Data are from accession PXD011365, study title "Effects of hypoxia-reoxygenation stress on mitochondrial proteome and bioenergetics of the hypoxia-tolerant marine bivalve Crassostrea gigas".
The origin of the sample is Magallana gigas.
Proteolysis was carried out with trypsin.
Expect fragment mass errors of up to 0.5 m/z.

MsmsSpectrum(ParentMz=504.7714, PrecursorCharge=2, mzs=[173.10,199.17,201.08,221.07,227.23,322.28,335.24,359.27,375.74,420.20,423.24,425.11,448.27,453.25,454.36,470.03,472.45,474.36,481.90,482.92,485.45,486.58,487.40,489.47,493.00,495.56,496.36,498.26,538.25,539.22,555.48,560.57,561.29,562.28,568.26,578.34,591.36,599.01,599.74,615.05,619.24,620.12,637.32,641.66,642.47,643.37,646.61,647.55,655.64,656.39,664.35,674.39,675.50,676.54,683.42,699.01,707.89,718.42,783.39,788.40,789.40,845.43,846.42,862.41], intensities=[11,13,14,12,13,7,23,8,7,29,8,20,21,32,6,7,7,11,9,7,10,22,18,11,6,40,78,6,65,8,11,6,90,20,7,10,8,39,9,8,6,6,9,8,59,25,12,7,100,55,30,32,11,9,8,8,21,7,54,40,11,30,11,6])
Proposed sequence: YGNISDLVK (confidence 99%)
Mods: none
Theoretical neutral mass: 1007.5288 Da
Error: -0.5 ppm
Intensity explained: 31%
Bonds covered: 7 of 8
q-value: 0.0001
Precursor neutral mass: 1007.528 Da
Assigned peaks: b2 (221.07); b3 (335.24); y3 (359.27); a4 (420.20); y8^2+ (423.24); b4 (448.27); y4 (474.36); precursor-H2O^2+ (495.56); y5 (561.29); y5 M+1 (562.28); y6 (674.39); y6 M+1 (675.50); y7 (788.40); y7 M+1 (789.40); y8 (845.43); y8 M+1 (846.42); b8 (862.41)